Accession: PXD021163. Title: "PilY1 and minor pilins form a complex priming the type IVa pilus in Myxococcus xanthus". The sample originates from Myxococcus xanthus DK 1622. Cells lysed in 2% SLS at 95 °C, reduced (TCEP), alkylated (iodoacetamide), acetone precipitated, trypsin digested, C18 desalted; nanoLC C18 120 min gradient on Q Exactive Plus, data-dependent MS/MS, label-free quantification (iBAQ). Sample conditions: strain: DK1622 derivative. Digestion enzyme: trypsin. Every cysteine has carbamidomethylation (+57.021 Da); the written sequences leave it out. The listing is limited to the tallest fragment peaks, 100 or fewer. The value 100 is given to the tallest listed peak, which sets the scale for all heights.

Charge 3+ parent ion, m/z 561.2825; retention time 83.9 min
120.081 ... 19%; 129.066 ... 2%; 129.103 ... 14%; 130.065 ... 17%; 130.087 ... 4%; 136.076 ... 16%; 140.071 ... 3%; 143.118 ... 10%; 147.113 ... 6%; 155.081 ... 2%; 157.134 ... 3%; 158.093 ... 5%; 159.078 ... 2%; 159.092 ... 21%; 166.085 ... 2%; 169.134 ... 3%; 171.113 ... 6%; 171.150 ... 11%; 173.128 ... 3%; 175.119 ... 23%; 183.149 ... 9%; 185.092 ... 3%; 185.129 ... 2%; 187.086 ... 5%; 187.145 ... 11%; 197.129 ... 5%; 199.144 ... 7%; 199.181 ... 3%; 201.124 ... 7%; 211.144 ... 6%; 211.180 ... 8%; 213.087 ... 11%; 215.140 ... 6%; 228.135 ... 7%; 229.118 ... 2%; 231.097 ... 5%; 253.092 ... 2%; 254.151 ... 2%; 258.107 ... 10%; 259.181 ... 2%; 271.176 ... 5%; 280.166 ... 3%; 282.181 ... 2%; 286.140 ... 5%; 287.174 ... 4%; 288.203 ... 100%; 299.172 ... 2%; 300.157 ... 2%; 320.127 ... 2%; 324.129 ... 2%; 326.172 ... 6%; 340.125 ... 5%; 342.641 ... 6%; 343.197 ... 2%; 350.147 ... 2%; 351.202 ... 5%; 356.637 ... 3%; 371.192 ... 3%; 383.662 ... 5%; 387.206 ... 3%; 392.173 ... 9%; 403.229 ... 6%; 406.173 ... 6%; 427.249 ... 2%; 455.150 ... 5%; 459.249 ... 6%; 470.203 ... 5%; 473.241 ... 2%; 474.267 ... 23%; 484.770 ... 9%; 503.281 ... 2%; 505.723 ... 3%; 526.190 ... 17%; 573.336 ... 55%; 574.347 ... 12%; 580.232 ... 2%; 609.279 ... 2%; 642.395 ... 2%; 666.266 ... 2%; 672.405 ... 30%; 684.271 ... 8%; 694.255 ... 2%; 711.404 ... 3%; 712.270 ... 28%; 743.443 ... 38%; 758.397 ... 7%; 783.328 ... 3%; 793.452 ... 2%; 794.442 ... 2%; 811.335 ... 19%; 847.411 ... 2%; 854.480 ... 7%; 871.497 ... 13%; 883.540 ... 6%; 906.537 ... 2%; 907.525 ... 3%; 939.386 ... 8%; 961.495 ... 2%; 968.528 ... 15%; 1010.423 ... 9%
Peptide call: SDHN[Deamidated]AWVQAVVADLR (99%)
Modified residues: deamidation on N4 | Theoretical neutral mass: 1680.8220 Da | Matched intensity: 62% | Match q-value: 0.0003 | Source protein: Molybdopterin oxidoreductase, iron-sulfur binding subunit (MXAN_6079, Q1CZF9) | Location: 379-393 | Neutral mass: 1680.826 Da
Peaks accounted for:
- 143.118: internal-AV-28
- 158.093: y1-17
- 159.092: immonium W
- 171.113: internal-AV
- 171.150: internal-VV-28
- 175.119: y1
- 199.144: internal-VV
- 201.124: internal-DL-28
- 228.135: internal-VQ
- 229.118: internal-DL
- 253.092: internal-DH
- 271.176: y2-17
- 286.140: internal-VAD
- 287.174: y5^2+
- 288.203: y2
- 299.172: internal-VQA
- 300.157: internal-ADL
- 324.129: internal-HN[Deamidated]A
- 340.125: b3
- 356.637: b6^2+
- 403.229: y3
- 406.173: b7^2+
- 427.249: y8-18^2+
- 455.150: b4
- 470.203: b8^2+
- 474.267: y4
- 505.723: b9^2+
- 526.190: b5
- 573.336: y5
- 672.405: y6
- 684.271: a6
- 694.255: b6-18
- 712.270: b6
- 743.443: y7
- 811.335: b7
- 854.480: y8-17
- 871.497: y8
- 939.386: b8
- 1010.423: b9